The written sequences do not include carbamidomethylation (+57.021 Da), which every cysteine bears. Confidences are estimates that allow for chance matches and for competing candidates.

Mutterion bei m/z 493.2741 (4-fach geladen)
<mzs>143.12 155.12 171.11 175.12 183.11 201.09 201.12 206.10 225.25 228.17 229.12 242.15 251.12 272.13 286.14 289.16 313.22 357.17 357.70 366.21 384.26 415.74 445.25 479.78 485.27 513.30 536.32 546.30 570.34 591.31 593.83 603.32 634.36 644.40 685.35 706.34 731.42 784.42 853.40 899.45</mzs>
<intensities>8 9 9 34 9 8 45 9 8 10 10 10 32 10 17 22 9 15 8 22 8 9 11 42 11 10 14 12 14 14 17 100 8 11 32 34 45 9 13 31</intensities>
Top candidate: KLAAEN[+0.9840]GVDLGAVKGTGVGGR
Estimated confidence: 95%
Mods: deamidation on N6
Formula: C83H144N26O29
Theoretical neutral mass: 1969.0593 Da
Precursor error: +4.1 ppm
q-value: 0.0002
Peak annotations:
603.32,y7
731.42,y8
201.12,internal DL-CO
479.78,y11++
175.12,y1
685.35,b7
899.45,b9
366.21,y8++
289.16,y3
286.14,internal DLG
593.83,y13++
536.32,y12++
546.30,y6
445.25,y5
228.17,internal VK
229.12,internal DL
513.30,b5
242.15,internal LGA
415.74,y9++
784.42,b8
171.11,internal LG
313.22,b3
143.12,internal LG-CO
357.70,y8-NH3++
201.09,internal AE
384.26,b4
634.36,y14-H2O++

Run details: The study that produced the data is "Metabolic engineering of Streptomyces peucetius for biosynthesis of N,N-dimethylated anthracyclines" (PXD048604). The origin of the sample is Streptomyces peucetius subsp. caesius. The digest was prepared with trypsin. The peptide ions were fragmented by HCD; the mass spectrometer was Q Exactive HF.